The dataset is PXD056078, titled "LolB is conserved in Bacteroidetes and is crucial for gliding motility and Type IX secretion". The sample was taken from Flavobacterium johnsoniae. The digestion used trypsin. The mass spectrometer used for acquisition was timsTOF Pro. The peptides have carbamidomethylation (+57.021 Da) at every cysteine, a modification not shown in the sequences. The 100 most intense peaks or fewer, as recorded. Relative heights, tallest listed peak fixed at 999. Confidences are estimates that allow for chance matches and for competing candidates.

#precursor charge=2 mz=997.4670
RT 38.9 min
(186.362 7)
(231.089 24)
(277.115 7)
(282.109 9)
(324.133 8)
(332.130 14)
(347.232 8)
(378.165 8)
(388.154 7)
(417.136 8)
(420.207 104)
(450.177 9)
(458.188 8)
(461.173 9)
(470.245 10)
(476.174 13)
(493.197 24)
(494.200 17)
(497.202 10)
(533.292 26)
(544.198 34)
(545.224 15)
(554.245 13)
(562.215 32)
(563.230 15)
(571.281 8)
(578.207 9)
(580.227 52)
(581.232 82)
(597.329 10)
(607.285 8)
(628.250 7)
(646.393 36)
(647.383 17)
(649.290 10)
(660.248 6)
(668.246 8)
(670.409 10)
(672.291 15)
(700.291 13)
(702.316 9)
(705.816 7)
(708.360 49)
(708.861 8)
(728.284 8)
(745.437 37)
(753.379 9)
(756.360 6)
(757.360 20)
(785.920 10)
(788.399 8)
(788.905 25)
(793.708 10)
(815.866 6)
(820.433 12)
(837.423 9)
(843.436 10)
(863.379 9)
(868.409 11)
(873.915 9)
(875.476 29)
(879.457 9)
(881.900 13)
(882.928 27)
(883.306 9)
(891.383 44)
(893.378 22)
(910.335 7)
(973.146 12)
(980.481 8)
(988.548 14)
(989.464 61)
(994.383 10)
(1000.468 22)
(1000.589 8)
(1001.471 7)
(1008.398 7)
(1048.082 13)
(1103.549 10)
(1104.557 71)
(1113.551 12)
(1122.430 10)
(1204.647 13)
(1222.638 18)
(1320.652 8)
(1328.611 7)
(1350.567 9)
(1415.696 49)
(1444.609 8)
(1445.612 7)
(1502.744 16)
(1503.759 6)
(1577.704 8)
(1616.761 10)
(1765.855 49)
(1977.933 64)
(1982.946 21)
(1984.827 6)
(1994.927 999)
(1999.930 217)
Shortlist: {"TEFDSPDVDNEVLIDASK": "probable"}
Modifications: none; Molecular formula: C85H132N20O35; Explained intensity: 13%; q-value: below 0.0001; From protein: Ribosomal protein uS12 methylthiotransferase RimO (rimO, A5FA30); Position in protein: 394-411; Species: Flavobacterium johnsoniae; Order not fixed by the main ion series: T1-F3, P6-V8, N10-E11, V12-L13, D15-K18
Interpreted peaks: 420.207 = y4; 533.292 = y5 +I; 745.437 = y7 +VL; 988.548 = y9 +NE; 1103.549 = y10 +D; 1616.761 = y15; 378.165 = b3 +TEF; 493.197 = b4 +D; 580.227 = b5 +S; 891.383 = b8 +PDV; 873.915 = y16-17(2+); 562.215 = b5-18; 1444.609 = b13-17; 863.379 = a8; 1445.612 = b13-17+i